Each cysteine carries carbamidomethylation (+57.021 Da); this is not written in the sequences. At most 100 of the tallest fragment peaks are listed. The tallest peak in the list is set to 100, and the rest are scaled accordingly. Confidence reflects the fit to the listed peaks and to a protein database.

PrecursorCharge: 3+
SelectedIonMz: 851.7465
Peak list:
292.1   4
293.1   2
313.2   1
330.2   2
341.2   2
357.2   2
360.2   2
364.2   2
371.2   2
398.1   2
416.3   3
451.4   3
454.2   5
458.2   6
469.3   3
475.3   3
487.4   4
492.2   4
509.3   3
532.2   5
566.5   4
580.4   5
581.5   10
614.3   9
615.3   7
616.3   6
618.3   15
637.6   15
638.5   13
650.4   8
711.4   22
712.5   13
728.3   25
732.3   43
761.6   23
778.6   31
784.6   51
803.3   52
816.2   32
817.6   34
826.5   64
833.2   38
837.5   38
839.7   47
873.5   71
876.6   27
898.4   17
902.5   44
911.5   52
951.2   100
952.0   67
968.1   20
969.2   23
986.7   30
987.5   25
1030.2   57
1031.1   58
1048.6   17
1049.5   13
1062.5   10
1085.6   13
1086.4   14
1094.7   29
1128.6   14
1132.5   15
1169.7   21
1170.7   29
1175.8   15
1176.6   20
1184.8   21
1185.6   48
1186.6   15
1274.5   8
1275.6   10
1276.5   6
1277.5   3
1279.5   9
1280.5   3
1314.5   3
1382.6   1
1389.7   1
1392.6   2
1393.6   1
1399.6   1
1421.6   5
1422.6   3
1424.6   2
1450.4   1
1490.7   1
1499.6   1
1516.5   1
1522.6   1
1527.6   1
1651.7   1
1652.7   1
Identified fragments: y3 +CIR[Label:13C(6)15N(4)] = 458.2; y4 +C = 618.3; y5 +N = 732.3; y6 +A = 803.3; y7 +V = 902.5; y8 +E = 1031.1; y9 +T = 1132.5; y10 +F = 1279.5; y11 +I = 1392.6; b6 = 509.3; b9^2 +CR[Label:13C(6)15N(4)]N = 475.3; b11^2 +PD = 581.5; b12 +I = 1274.5; b12^2 = 637.6; b13 +F = 1421.6; b13^2 = 711.4; b15 +TE = 1651.7; b15^2 = 826.5; b17^2 +VA = 911.5; b19^2 +NC = 1048.6; b20^2 +C = 1128.6; b21^2 +I = 1184.8; y10 13C = 1280.5; y11 13C = 1393.6; b13 13C = 1422.6; b15 13C = 1652.7
Leading candidate: VLGPAACR[Label:13C(6)15N(4)]NPDIFTEVANCCIR[Label:13C(6)15N(4)]
Assignment confidence: 99%
Molecular formula: C94[13C]12H173N25[15N]8O33S3
Explained intensity: 30%
Cleavages seen: 13 of 21
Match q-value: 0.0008
Organism: Homo sapiens
Observed mass: 2552.218 Da

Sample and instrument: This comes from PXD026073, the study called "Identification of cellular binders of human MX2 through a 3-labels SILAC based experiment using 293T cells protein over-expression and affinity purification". The sample was sourced from Homo sapiens. Conditions of this sample: strain: 293T; material: cell lysate; extract: streptavidin affinity purification. The proteins underwent trypsin digestion. Note that the instrument was LTQ Orbitrap Velos. Fragment tolerance: 0.5 m/z.